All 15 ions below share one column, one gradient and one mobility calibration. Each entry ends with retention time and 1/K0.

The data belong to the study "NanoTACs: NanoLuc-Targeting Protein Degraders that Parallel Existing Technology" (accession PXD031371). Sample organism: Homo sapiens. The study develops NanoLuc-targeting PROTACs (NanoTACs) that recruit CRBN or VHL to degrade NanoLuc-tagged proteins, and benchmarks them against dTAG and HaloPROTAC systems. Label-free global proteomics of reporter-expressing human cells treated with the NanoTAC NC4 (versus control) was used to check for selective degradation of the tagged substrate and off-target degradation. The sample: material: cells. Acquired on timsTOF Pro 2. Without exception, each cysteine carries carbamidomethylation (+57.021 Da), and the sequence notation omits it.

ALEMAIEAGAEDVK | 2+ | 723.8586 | 74.3 min | 0.999
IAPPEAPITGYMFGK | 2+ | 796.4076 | 92.3 min | 1.017
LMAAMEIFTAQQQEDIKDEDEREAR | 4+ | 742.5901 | 86.0 min | 0.942
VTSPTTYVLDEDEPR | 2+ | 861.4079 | 72.6 min | 1.033
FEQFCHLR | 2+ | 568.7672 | 46.8 min | 0.874
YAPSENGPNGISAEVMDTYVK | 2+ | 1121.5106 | 88.1 min | 1.197
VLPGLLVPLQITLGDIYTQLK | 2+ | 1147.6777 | 118.7 min | 1.299
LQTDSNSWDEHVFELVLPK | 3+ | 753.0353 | 102.2 min | 0.933
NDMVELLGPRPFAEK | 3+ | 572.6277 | 84.7 min | 0.892
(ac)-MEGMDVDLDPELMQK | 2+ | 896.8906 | 105.5 min | 1.117
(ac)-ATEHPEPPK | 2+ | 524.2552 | 34.9 min | 0.832
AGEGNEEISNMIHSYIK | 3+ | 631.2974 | 88.1 min | 0.898
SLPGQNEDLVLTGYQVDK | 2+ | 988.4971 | 85.2 min | 1.126
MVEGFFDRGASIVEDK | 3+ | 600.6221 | 83.0 min | 0.839
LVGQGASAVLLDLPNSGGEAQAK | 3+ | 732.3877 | 89.5 min | 0.926